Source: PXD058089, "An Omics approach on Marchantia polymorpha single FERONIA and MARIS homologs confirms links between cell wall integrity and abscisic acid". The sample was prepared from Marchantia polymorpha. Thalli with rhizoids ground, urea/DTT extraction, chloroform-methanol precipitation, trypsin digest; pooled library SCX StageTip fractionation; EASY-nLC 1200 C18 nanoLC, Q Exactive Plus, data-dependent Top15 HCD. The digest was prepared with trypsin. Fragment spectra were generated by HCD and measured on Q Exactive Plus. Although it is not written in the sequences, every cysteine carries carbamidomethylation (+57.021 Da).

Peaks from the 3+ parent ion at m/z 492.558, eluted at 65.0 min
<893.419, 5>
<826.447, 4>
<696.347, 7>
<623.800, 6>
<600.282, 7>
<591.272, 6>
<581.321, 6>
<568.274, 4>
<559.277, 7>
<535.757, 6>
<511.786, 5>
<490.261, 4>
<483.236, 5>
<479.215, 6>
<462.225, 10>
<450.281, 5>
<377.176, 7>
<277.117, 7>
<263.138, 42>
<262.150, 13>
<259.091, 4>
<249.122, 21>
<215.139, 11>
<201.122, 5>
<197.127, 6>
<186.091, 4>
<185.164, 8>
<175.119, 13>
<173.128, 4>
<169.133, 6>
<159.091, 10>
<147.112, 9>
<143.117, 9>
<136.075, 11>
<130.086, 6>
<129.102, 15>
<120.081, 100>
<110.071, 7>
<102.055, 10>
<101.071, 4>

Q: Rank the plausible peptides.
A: FEELNM[Oxidation]DMFRK [99%]

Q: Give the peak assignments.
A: [(147.112, "y1"), (450.281, "y3"), (581.321, "y4"), (696.347, "y5"), (479.215, "y7(2+)"), (535.757, "y8(2+)"), (600.282, "y9(2+)"), (277.117, "b2"), (129.102, "y1-H2O"), (130.086, "y1-NH3"), (591.272, "y9-H2O(2+)"), (249.122, "a2"), (259.091, "int(EE)"), (102.055, "imm E"), (120.081, "imm F")]

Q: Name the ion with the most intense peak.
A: m/z 120.081, ion imm F, the immonium ion of phenylalanine.

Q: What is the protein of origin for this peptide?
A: Uncharacterized protein (AXG93_3384s1240, A0A176WEL9), residues 380 to 390 (not unique: other genes encoding it, 1).

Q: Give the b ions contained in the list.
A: b2.